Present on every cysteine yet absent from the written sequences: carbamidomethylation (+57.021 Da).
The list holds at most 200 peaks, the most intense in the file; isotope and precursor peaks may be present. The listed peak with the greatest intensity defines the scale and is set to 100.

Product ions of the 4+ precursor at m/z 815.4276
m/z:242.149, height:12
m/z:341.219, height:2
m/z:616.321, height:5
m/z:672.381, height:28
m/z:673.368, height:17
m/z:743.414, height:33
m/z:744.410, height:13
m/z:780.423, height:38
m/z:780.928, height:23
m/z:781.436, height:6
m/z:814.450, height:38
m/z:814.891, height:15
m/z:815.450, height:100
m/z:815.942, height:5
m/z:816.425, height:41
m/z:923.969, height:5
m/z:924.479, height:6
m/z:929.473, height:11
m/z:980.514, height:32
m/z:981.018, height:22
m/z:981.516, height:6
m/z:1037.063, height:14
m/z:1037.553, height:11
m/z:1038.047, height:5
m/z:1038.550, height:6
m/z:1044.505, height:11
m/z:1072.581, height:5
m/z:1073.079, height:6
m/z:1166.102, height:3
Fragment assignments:
672.381	y6
743.414	y7
929.473	y9
1044.505	y10
242.149	b2
341.219	b3
923.969	b16^2
616.321	b16^3
980.514	b17^2
1037.063	b18^2
1072.581	b19^2
924.479	b16^2+i
981.018	b17^2+i
981.516	b17^2+2i
1073.079	b19^2+i
ID: LQVIVDHALKGEHYDQLIAADN(deam)AAGNQVVR
Certainty: 40%
Close rivals: something else, 60%
Neutral mass: 3257.681 Da

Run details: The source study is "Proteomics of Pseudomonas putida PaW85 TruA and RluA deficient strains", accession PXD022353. Organism(s): Pseudomonas putida KT2440. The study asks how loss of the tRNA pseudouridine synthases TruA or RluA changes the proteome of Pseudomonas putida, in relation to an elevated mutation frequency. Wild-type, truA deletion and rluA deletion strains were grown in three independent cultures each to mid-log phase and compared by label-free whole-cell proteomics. The sample: strain: PaW85 (KT2440 isogenic); material: whole cells; genotype: rluA deletion; medium: M9 glucose + casamino acids; time: mid-log phase. The protein sample was treated with trypsin for digestion. The mass spectrometer used for acquisition was LTQ Orbitrap XL.